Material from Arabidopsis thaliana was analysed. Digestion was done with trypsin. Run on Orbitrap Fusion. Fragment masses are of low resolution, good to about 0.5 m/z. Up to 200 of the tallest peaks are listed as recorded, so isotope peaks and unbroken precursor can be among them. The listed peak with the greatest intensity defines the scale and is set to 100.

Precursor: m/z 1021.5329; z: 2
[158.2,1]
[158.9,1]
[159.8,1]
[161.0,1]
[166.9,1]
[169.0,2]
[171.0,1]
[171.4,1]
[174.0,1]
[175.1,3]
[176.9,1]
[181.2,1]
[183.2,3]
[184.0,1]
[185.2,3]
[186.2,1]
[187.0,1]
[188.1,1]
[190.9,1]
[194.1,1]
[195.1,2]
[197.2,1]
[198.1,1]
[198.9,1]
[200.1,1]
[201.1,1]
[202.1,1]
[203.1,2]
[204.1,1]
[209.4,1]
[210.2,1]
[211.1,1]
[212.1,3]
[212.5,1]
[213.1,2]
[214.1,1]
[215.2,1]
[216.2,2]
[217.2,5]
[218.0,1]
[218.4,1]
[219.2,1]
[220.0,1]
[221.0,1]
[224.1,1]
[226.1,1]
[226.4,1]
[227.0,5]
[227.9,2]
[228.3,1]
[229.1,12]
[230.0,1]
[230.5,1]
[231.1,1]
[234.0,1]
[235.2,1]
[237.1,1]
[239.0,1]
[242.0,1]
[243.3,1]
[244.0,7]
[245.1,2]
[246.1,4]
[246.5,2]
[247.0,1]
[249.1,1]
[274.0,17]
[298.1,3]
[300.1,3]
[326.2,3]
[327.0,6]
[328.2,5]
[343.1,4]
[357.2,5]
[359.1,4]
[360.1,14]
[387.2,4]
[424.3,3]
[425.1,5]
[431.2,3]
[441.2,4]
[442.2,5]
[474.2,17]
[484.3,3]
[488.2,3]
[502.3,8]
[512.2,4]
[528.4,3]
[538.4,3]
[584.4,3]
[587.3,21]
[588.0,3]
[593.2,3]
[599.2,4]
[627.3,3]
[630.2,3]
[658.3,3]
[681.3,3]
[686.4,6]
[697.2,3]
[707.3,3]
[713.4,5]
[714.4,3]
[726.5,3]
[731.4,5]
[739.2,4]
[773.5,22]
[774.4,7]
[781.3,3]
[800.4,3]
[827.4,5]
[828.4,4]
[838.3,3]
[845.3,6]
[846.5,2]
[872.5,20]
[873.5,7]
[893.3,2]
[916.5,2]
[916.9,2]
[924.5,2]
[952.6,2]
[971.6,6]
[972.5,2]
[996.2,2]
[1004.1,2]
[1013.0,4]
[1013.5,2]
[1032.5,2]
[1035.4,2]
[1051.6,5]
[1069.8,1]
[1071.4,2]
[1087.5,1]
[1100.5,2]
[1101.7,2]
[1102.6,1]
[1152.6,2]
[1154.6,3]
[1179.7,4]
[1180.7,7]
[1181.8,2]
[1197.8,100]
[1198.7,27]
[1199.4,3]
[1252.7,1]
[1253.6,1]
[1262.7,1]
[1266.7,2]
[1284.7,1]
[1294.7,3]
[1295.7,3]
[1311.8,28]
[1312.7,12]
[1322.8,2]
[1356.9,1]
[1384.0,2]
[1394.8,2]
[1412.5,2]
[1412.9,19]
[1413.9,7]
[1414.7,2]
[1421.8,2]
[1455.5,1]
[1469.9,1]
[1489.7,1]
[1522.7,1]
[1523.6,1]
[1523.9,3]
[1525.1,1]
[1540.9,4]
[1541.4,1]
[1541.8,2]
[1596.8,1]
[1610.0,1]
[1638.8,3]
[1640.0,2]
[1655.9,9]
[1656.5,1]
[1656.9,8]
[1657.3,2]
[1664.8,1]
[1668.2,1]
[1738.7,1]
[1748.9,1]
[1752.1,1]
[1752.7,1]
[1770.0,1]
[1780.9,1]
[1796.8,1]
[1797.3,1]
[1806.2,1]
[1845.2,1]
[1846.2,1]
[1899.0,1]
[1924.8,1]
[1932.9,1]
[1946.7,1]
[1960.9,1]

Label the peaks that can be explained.
  274.0 b3
  360.1 y3
  387.2 b4
  474.2 y4 or a5
  484.3 b5-H2O
  502.3 b5
  587.3 y5
  630.2 b6
  686.4 y6
  713.4 b7-H2O
  731.4 b7
  773.5 y7
  774.4 y7 iso1
  827.4 b8-H2O
  845.3 b8
  846.5 b8 iso1
  872.5 y8
  873.5 y8 iso1
  971.6 y9
  972.5 y9 iso1
  1152.6 b11-H2O
  1179.7 y11-H2O
  1180.7 y11-NH3
  1181.8 y11-NH3 iso1
  1197.8 y11
  1198.7 y11 iso1
  1294.7 y12-NH3
  1295.7 y12-NH3 iso1
  1311.8 y12
  1312.7 y12 iso1
  1394.8 y13-H2O
  1412.9 y13
  1413.9 y13 iso1
  1638.8 y15-NH3
  1655.9 y15

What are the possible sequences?
- AAMLDQTNPEVVSVLNNVK - 99%

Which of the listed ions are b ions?
b3, b4, b5, b6, b7 and b8.